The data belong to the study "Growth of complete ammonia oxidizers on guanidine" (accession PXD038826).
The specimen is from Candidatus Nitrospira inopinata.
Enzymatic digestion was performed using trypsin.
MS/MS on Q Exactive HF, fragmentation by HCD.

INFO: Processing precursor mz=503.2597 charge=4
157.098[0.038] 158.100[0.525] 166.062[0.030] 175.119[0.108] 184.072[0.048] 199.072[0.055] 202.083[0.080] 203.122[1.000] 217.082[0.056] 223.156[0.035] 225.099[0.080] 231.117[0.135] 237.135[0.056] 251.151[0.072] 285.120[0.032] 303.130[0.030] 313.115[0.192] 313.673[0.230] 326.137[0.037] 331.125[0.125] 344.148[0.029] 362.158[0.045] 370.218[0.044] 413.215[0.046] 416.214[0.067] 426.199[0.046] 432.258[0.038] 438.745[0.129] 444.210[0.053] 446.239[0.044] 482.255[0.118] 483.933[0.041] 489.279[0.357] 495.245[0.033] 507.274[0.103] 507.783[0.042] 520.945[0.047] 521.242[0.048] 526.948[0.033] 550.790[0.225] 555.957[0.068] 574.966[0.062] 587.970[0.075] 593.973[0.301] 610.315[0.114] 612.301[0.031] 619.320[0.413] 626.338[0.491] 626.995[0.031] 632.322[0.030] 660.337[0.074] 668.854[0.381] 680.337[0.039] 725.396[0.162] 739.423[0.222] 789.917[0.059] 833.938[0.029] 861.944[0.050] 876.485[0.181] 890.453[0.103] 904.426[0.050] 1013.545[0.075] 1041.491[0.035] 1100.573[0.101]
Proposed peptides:
1) MVGGSEIVHSHHLHGGSIR, very high
Formula: C85H136N30O25S
Monoisotopic mass: 2009.0014 Da
Matched intensity: 79%
Bond coverage: 16 of 18
Taxon: Candidatus Nitrospira
What each peak is:
  203.122 a2
  626.338 y6
  619.320 y11(2+)
  668.854 y12(2+)
  489.279 y5
  593.973 y17(3+)
  313.673 y6(2+)
  550.790 y10(2+)
  739.423 y7
  876.485 y8
  725.396 y13(2+)
  231.117 b2
  438.745 y8(2+)
  331.125 internal GGSE
  610.315 y11-18(2+)
  175.119 y1
  890.453 y17(2+)
  507.274 y9(2+)
  1100.573 y10
  202.083 internal GGS
  225.099 internal HS
  1013.545 y9
  660.337 y12-17(2+)
  251.151 internal HL
  555.957 y15(3+)
  574.966 y16(3+)
  789.917 y14(2+)
  237.135 internal VH
  217.082 internal SE
  199.072 internal SE-18
  861.944 y16(2+)
  184.072 internal GGS-18
  413.215 y11(3+)
  362.158 internal HSH
  370.218 y7(2+)
  446.239 y12(3+)
  483.933 y13(3+)
  157.098 internal VG
  432.258 y4
  223.156 internal HL-28
  526.948 y14(3+)
  626.995 y18(3+)
  344.148 internal HSH-18